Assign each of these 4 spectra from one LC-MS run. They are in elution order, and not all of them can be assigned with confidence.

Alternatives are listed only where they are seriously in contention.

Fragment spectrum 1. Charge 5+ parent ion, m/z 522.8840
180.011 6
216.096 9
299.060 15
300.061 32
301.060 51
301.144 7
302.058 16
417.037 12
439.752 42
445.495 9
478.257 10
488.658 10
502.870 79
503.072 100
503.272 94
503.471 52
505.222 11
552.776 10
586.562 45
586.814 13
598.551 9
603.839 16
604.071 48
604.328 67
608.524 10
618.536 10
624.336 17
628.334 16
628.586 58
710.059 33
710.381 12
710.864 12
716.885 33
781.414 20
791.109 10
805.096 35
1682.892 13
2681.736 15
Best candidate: VPASQPRPESKPESQIPPQRPQR via the M+1 peak - about even
Neutral mass: 2609.384 Da (M+1 peak)
Interpreted peaks:
- y22^5+ isotope, 503.072
- y22^5+ 2nd isotope, 503.272
- y22^5+, 502.870
- y22^5+ 3rd isotope, 503.471
- y7^2+, 439.752
- y21^3+, 805.096
- y12^2+, 716.885
- y20^3+, 781.414
- y10^2+, 603.839
- y12^3+, 478.257

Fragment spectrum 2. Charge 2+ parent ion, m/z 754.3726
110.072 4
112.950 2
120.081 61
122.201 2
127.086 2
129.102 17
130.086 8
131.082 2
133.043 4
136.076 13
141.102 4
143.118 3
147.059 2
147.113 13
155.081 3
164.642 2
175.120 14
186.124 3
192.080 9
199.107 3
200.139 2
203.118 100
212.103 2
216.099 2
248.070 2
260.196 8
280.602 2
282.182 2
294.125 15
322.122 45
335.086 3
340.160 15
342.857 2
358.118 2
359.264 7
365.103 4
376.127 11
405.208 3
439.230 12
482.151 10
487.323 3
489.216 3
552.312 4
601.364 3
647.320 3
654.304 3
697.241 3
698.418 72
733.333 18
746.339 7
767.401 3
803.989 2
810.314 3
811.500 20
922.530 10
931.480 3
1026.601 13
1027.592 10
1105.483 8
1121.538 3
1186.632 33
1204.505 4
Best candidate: (carb)-FMC(cam)SQLPNQVLK - almost certain
Molecular formula: C65H106N18O19S2
Protein match: EH domain-containing protein 4 (EHD4, Q9H223)
Protein's organism: Homo sapiens
Neutral mass: 1506.731 Da
Interpreted peaks:
- y6, 698.418
- immonium F, 120.081
- b2, 322.122
- y10, 1186.632
- y7, 811.500
- y1-18, 129.102
- a2, 294.125
- int(PNQ), 340.160
- y9, 1026.601
- y1, 147.113
- int(PNQV), 439.230
- int(C(cam)SQ), 376.127
- b3, 482.151
- y8-17, 922.530
- y1-17, 130.086
- y2, 260.196
- y3, 359.264
- immonium C(cam), 133.043
- int(PNQVL), 552.312
- b5, 697.241
- y5, 601.364
- y4, 487.323
- int(C(cam)SQ-18), 358.118
- int(PN), 212.103
- int(SQ), 216.099
- int(C(cam)S), 248.070

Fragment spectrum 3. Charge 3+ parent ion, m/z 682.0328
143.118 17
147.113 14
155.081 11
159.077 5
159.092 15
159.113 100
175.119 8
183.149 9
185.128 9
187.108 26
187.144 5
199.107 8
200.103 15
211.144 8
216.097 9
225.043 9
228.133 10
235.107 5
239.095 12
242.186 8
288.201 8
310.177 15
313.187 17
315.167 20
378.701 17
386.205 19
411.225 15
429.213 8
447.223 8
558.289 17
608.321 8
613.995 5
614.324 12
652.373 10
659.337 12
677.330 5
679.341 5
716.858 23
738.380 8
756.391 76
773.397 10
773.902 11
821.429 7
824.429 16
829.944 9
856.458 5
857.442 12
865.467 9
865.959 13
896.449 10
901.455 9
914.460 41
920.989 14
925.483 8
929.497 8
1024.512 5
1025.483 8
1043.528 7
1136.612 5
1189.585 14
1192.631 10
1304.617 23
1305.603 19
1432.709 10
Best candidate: SVQALIKDFQGTPTFTYK - almost certain
Molecular formula: C95H146N22O28
Protein match: Syntaxin-binding protein 2 (STXBP2, Q15833)
Protein's organism: Homo sapiens
Neutral mass: 2043.077 Da
Interpreted peaks:
- a2, 159.113
- y6, 756.391
- y8, 914.460
- b2, 187.108
- y11, 1304.617
- y12^2+, 716.858
- b3, 315.167
- b4, 386.205
- y4, 558.289
- int(QAL), 313.187
- y6^2+, 378.701
- y2, 310.177
- int(QA), 200.103
- y3, 411.225
- y16-17^2+, 920.989
- y10, 1189.585
- y1, 147.113
- y5, 659.337
- y7, 857.442
- y13^2+ isotope, 773.902
- y8-18, 896.449
- y13^2+, 773.397
- y12, 1432.709
- int(VQ), 228.133
- y14^2+, 829.944
- y15^2+, 865.467
- int(AL), 185.128
- y6-18, 738.380
- int(TP), 199.107
- y16^2+, 929.497
- y9-17, 1025.483
- int(TPTF), 447.223
- int(IK), 242.186
- y14-17^2+, 821.429
- y9-18, 1024.512
- y15-18^2+, 856.458
- int(GT), 159.077

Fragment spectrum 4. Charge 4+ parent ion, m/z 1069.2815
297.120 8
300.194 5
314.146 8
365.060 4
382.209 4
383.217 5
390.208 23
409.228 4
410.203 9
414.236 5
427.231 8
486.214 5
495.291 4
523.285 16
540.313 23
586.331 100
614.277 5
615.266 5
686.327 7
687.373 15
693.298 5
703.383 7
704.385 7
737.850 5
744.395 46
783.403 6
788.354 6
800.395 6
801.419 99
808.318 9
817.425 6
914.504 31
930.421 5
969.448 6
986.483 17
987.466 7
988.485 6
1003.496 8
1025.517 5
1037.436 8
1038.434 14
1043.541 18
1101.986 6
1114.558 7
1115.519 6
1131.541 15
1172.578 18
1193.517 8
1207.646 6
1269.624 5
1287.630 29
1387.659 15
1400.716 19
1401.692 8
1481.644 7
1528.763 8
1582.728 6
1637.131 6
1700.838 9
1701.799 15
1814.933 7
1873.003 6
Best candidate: QGQIIYNWQGAQSTQDEVAASAILTAQLDEELGGTPVQSR via the M+1 peak - highly likely
Molecular formula: C183H290N52O66
Protein match: Gelsolin (GSN, P06396)
Protein's organism: Homo sapiens
Neutral mass: 4273.097 Da (M+1 peak)
Interpreted peaks:
- y5, 586.331
- y8, 801.419
- y7, 744.395
- y9, 914.504
- y12, 1287.630
- b5, 540.313
- y3, 390.208
- y13, 1400.716
- y11, 1172.578
- y10, 1043.541
- b8-17, 986.483
- b5-17, 523.285
- b12, 1387.659
- b9, 1131.541
- y6, 687.373
- b4-17, 410.203
- y16, 1700.838
- y14, 1528.763
- b3, 314.146
- b8, 1003.496
- b3-17, 297.120
- b4, 427.231
- b6, 703.383
- b6 isotope, 704.385
- b7, 817.425
- y8-18, 783.403
- y15^2+, 800.395
- y12-18, 1269.624
- int(LTAQ), 414.236
- y10-18, 1025.517

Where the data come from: Taxon: Homo sapiens. Proteolysis was carried out with trypsin. Frag. method: HCD.